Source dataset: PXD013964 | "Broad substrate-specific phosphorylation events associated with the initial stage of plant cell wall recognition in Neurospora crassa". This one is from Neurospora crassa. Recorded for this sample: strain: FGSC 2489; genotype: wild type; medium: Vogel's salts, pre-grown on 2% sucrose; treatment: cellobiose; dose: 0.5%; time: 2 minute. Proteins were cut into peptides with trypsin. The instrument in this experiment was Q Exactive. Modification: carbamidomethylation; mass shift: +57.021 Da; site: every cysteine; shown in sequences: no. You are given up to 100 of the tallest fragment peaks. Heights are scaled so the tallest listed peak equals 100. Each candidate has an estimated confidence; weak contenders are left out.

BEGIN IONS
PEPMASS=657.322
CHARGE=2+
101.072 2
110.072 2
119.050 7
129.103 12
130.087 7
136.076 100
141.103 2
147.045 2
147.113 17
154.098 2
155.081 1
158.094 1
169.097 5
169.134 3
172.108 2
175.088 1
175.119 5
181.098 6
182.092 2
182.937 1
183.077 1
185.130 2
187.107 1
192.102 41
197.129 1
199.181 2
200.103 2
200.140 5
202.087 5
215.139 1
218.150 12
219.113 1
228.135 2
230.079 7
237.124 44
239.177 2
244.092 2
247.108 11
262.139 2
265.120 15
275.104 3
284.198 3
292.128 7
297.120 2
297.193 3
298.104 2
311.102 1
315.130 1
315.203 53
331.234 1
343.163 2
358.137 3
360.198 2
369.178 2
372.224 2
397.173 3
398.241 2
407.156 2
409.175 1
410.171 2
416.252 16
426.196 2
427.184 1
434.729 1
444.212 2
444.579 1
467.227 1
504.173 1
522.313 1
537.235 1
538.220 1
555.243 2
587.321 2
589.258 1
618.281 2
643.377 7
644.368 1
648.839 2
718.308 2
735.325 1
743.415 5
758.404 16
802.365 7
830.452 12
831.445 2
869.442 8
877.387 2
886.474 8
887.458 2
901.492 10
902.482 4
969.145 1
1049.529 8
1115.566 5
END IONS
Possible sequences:
1) YTYQDNITPAK, confident
Molecular formula: C59H88N14O20
Calculated monoisotopic mass: 1312.6299 Da
Explained intensity: 67%
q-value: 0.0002
Precursor neutral mass: 1312.629 Da
Stretches of unproven order: Y1-T2, N6-I7
Fragment ions: y_1 = 147.113, y_2 = 218.150, y_3 = 315.203, y_4 = 416.252, y_6 = 643.377, y_7 = 758.404, y_8 = 886.474, y_9 = 1049.529, b_2 = 265.120, y_1-H2O = 129.103, y_1-NH3 = 130.087, y_2-H2O = 200.140, y_3-H2O = 297.193, y_4-H2O = 398.241, y_8-NH3 = 869.442, y_8-H2O^2 = 434.729, b_2-H2O = 247.108, b_3-H2O = 410.171, a_2 = 237.124, internal PA-CO = 141.103, internal PA = 169.097, internal IT-H2O = 197.129, internal IT = 215.139, internal NI = 228.135, internal DN = 230.079, internal QD = 244.092, internal YQ = 292.128, internal DNI = 343.163, internal QDN = 358.137, internal YQD = 407.156, internal DNIT = 444.212, Imm-Q = 101.072, Imm-Y = 136.076